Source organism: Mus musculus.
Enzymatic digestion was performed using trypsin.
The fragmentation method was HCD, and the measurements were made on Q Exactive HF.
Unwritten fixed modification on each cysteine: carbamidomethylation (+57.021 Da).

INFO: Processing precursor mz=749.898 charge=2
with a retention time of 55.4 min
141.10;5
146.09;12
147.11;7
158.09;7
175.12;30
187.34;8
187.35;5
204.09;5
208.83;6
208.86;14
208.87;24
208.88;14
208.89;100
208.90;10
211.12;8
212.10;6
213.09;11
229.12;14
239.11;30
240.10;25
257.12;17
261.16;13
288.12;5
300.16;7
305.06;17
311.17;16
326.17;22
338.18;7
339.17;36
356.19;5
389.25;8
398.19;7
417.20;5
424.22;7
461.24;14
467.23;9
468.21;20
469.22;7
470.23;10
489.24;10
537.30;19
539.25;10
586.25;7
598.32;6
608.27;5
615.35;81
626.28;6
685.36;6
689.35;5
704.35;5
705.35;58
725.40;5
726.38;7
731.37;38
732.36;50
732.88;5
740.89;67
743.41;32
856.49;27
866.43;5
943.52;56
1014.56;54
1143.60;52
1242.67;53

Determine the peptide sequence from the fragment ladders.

A neutral mass of 1497.781 Da follows from the precursor at m/z 749.898 with charge 2+.

We read the y series from the C-terminus, starting from water plus a proton (19.018):
y1 175.12: +156.10 = R
y3 389.25: +214.13 = a gap consistent with L/I + T
y5 615.35: +226.10 = a gap consistent with E + P
y6 743.41: +128.06 = Q
y7 856.49: +113.08 = L/I
y8 943.52: +87.03 = S
y9 1014.56: +71.04 = A
y10 1143.60: +129.04 = E
y11 1242.67: +99.07 = V
How far from the last y ion to MH+? 256.12 = a mass that would fit Q + Q

The b ladder begins at 1.007 (a proton) and is read from the N-terminus:
b2 257.12: +256.11 = a mass that would fit Q + Q
b3 356.19: +99.07 = V

Partial sequence: <256.11>VEASLQ<226.10><214.13>R. Read L as L or I.

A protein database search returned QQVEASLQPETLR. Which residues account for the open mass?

QQ accounts for the 256.11 gap (calc. 256.117).
PE accounts for the 226.10 gap (calc. 226.095).
TL accounts for the 214.13 gap (calc. 214.132).
Peptide mass: 1497.779 Da (calculated).

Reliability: 99%
Peak assignments: 158.09 y1-NH3, 175.12 y1, 229.12 internal VE, 239.11 b2-H2O, 240.10 b2-NH3, 257.12 b2, 288.12 internal EAS, 300.16 internal VEA, 338.18 b3-H2O, 339.17 b3-NH3, 356.19 b3, 389.25 y3, 467.23 b4-H2O, 468.21 b4-NH3, 539.25 b5-NH3, 598.32 y5-NH3, 615.35 y5, 626.28 b6-NH3, 725.40 y6-H2O, 726.38 y6-NH3, 740.89 p-H2O²⁺, 743.41 y6, 856.49 y7, 943.52 y8, 1014.56 y9, 1143.60 y10, 1242.67 y11